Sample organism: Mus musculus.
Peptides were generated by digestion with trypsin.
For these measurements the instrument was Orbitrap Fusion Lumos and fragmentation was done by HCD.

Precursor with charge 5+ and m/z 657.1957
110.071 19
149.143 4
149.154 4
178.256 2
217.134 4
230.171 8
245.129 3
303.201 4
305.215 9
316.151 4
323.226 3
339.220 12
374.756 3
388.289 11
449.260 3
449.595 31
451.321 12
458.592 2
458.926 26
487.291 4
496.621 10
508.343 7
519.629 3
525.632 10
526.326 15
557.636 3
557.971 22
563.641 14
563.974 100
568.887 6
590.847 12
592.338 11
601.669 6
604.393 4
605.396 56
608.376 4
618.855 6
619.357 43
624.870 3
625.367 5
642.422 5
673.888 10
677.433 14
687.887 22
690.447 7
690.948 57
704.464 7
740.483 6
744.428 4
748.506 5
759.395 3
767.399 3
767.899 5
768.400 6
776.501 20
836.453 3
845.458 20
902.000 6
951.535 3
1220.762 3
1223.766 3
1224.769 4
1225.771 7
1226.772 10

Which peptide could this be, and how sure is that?
1) [+304.2071]-K[+304.2071]AQDEGHLSDIVPFK[+304.2071]VPGK[+304.2071] (confidence 99%)

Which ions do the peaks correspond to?
110.07 (immonium H); 217.13 (int(PF-CO)); 245.13 (int(PF)); 303.20 (y3^2); 305.22 (cleaved tag); 316.15 (int(LSD)); 451.32 (y1); 458.93 (b7^3); 496.62 (b8^3); 508.34 (y2); 525.63 (b9^3); 526.33 (b4^2); 563.97 (b10^3); 568.89 (y5^2); 590.85 (b5^2); 601.67 (b11^3); 605.40 (y3); 619.36 (b6^2); 642.42 (y6^2); 677.43 (int(PFK[+304.2071])); 687.89 (b7^2); 690.95 (y7^2); 704.46 (y4); 740.48 (y8^2); 744.43 (b8^2); 776.50 (int(VPFK[+304.2071])); 836.45 (b10-H2O^2); 845.46 (b10^2); 902.00 (b11^2); 951.54 (b12^2)

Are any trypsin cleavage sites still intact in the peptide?
Number missed: 2, directly after K1 and K15.

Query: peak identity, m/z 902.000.
mz=902.000; ion=b11^2; description=the first 11 residues (KAQDEGHLSDI), charge 2+

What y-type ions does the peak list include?
y1, y2, y3, y4, y5, y6, y7 and y8.

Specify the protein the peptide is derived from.
Trifunctional enzyme subunit beta, mitochondrial (Hadhb, Q99JY0), residues 255 to 273.